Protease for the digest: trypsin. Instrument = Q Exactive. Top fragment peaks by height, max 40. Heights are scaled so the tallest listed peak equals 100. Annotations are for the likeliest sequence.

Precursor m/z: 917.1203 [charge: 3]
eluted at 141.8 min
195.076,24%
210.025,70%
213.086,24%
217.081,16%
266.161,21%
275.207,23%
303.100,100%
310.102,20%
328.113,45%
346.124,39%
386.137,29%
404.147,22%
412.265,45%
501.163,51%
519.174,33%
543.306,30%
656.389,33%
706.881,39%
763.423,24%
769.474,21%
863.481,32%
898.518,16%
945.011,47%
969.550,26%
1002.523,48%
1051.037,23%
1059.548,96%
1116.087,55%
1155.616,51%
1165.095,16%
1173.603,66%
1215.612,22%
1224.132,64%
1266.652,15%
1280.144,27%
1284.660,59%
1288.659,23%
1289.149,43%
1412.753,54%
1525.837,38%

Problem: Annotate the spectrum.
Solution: y2 275.207, y3 412.265, y4 543.306, y5 656.389, y6 769.474, y7 898.518, y8 969.550, y10 1155.616, y11 1284.660, y12 1412.753, y12++ 706.881, y13 1525.837, y13++ 763.423, y15++ 863.481, y16++ 945.011, y17++ 1002.523, y18++ 1059.548, y19++ 1116.087, y20++ 1173.603, y21++ 1224.132, b2 303.100, b3 404.147, b4 519.174, y11-H2O 1266.652, y18-NH3++ 1051.037, y20-NH3++ 1165.095, y21-NH3++ 1215.612, y22-NH3++ 1280.144, b3-H2O 386.137, b4-H2O 501.163, int(TD) 217.081, int(HK) 266.161, int(ETD-H2O) 328.113, int(ETD) 346.124

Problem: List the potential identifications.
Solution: (ac)-METDLNDYTVIKEGEAEILMHKK [secure, 99%]